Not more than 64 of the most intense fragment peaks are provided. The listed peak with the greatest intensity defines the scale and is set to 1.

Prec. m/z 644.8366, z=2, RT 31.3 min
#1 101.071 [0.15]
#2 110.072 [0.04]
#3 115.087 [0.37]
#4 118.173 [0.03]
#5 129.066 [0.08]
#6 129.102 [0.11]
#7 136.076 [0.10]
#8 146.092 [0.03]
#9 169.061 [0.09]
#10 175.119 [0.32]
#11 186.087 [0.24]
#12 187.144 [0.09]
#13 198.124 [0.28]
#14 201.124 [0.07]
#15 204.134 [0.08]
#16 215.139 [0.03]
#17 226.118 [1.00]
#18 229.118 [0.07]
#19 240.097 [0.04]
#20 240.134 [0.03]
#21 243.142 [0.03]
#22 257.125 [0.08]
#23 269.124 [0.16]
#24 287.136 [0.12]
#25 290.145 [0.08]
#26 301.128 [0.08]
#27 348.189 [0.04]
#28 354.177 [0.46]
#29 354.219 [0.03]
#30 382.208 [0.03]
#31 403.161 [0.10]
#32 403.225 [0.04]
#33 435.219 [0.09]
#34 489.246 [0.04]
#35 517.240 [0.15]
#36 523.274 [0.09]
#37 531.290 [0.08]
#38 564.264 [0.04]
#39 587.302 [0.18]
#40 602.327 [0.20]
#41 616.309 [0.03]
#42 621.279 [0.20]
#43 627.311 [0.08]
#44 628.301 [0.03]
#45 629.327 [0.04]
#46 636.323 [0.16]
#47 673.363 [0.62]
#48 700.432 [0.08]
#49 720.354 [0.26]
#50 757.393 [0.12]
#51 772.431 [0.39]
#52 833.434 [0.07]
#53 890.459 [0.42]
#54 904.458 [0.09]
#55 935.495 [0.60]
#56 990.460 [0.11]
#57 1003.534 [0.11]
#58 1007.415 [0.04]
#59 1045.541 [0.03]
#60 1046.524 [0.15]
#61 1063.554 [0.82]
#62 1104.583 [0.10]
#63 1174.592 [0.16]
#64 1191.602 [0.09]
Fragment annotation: 101.071 -> Imm-Q; 136.076 -> Imm-Y; 175.119 -> y(1); 198.124 -> a(2); 201.124 -> internal LD-CO; 226.118 -> b(2); 229.118 -> internal LD; 257.125 -> internal QQ; 290.145 -> y(2); 354.177 -> b(3); 403.225 -> y(3); 489.246 -> a(4); 517.240 -> b(4); 523.274 -> y(9)-H2O²⁺; 531.290 -> y(4); 587.302 -> y(10)-H2O²⁺; 602.327 -> y(5); 616.309 -> b(5); 636.323 -> precursor-NH3²⁺; 673.363 -> y(6); 772.431 -> y(7); 935.495 -> y(8); 1045.541 -> y(9)-H2O; 1046.524 -> y(9)-NH3; 1063.554 -> y(9); 1174.592 -> y(10)-NH3; 1191.602 -> y(10)
Best match: PQQYVAAQLDR
Est. probability: 99%
Mods: none; Chemical formula: C56H89N17O18; Theoretical neutral mass: 1287.6571 Da; Error: +1.2 ppm; Bond coverage: 10 of 10; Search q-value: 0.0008; Protein match: HAD-superfamily subfamily IIA hydrolase like protein (Pden_3660, A1B883); Position in protein: 59-69; Protein's organism: Paracoccus denitrificans

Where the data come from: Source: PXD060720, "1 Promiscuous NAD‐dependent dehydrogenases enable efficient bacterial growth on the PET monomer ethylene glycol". This one is from Paracoccus denitrificans SD1. Sample conditions: material: cells. Digestion of the proteins employed trypsin. Run on Orbitrap Exploris 480, fragmented with HCD.